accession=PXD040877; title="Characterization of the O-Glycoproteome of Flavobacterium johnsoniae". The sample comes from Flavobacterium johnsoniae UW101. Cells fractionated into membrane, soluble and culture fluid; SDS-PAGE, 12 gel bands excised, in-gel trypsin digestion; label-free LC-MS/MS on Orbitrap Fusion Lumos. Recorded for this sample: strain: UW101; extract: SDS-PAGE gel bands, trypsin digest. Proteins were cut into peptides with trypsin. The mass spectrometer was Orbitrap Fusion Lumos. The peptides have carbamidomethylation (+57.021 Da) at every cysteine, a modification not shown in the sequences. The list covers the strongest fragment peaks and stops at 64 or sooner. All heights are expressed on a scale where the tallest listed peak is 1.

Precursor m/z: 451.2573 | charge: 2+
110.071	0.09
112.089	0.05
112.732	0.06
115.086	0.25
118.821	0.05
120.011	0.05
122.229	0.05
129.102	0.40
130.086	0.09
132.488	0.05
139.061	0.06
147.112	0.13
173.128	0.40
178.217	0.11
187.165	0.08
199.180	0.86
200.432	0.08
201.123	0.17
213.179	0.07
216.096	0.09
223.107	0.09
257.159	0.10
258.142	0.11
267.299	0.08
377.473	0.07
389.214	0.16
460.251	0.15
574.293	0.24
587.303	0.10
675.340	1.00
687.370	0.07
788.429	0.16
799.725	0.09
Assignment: LITNAGGQK (confident, 99%)
Modified residues: none | Calculated monoisotopic mass: 900.5029 Da | Matched intensity: 62% | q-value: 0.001 | Source protein: DUF4393 domain-containing protein (Fjoh_4287, A5FBW8) | Location: 135-143 | Protein's organism: Flavobacterium johnsoniae
Annotation: 129.102: y1-18, 130.086: y1-17, 147.112: y1, 199.180: a2, 216.096: TN internal, 257.159: y2-18, 258.142: y2-17, 389.214: y4, 460.251: y5, 574.293: y6, 675.340: y7, 788.429: y8